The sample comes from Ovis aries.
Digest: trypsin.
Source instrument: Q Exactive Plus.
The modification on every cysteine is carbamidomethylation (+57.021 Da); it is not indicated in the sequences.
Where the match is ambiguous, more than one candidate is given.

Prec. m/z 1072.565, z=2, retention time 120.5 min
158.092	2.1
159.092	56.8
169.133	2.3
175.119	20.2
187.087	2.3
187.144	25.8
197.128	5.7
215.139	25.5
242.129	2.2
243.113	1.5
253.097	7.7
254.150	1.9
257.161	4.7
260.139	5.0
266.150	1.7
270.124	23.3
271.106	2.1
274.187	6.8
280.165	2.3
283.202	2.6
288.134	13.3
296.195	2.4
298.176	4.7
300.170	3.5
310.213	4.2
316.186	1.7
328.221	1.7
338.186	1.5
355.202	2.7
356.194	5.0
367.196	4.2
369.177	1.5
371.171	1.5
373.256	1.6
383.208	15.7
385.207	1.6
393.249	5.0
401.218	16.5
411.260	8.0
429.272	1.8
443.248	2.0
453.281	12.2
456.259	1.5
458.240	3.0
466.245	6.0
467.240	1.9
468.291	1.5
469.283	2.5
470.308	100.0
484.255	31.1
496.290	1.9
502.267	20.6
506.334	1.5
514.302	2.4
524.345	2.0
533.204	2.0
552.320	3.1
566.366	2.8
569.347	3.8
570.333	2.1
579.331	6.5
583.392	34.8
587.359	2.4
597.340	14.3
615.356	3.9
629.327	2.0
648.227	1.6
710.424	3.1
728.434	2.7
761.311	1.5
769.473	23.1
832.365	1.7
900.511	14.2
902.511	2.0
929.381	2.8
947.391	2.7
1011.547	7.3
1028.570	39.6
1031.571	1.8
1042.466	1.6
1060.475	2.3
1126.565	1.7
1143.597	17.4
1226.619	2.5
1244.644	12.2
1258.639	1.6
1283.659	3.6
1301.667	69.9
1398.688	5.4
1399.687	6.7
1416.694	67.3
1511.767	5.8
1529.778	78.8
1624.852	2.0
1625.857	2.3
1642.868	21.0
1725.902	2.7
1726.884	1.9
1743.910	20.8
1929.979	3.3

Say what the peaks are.
  158.09 y1-NH3
  159.09 immonium W
  175.12 y1
  187.14 a2
  197.13 b2-H2O
  215.14 b2
  257.16 y2-NH3
  260.14 int(WT-CO)
  270.12 int(WT-H2O)
  274.19 y2
  288.13 int(WT)
  296.20 int(PVV)
  300.17 int(LW)
  310.21 int(LPV)
  328.22 int(TIL)
  373.26 y3
  383.21 b3-H2O
  401.22 b3
  443.25 int(TILD)
  453.28 y4-NH3
  470.31 y4
  484.26 b4-H2O
  496.29 int(WLPV)
  502.27 b4
  514.30 int(LWTI)
  566.37 y5-NH3
  583.39 y5
  587.36 a5
  597.34 b5-H2O
  615.36 b5
  710.42 b6-H2O
  728.43 b6
  769.47 y6
  900.51 y7
  1011.55 y8-NH3
  1028.57 y8
  1126.57 y9-NH3
  1143.60 y9
  1244.64 y10
  1283.66 y11-H2O
  1301.67 y11
  1398.69 y12-H2O
  1399.69 y12-H2O 13C
  1416.69 y12
  1511.77 y13-H2O
  1529.78 y13
  1624.85 y14-H2O
  1625.86 y14-H2O 13C
  1642.87 y14
  1725.90 y15-H2O
  1726.88 y15-NH3
  1743.91 y15
  1929.98 y16

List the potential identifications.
{"TLWTILDGTDQMWLPVVR": 0.99}

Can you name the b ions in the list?
b2, b3, b4, b5 and b6.